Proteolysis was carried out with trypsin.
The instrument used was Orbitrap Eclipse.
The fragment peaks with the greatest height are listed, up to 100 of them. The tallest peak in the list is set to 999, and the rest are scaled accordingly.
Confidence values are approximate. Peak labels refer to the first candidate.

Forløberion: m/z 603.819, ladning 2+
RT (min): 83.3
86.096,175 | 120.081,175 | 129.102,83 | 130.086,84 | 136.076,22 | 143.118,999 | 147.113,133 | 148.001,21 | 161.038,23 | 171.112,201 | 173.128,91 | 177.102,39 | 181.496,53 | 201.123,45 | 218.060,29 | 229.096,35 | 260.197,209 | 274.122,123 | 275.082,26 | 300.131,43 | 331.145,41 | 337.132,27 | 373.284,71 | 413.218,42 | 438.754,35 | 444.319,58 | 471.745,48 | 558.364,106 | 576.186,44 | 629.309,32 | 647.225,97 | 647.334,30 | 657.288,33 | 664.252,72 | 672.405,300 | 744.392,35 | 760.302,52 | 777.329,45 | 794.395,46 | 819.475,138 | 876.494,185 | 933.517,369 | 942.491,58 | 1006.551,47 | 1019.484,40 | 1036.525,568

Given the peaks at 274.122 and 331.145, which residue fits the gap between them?
The separation is 57.023, consistent with glycine (G) at residue mass 57.021.

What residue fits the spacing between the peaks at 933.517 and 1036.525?
The difference is 103.008, which corresponds to cysteine (C), residue mass 103.009.

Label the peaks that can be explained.
147.11: y1+
260.20: y2+
373.28: y3+
444.32: y4+
558.36: y5+
672.41: y6+
819.48: y7+
876.49: y8+
438.75: y8++
933.52: y9+
1036.53: y10+
171.11: b2+
274.12: b3+
331.15: b4+
129.10: y1-H2O+
130.09: y1-NH3+
143.12: a2+
161.04: int(CG)
218.06: int(CGG)
300.13: int(NNA)
413.22: int(NNAI)
86.10: imm(L/I)
120.08: imm(F)

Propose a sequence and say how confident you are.
GLCGGFNNAILK - 99%

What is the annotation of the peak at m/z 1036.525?
That peak, m/z 1036.525, is y10+: the last 10 residues (CGGFNNAILK), charge 1+.

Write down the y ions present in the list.
y1, y2, y3, y4, y5, y6, y7, y8, y9 and y10.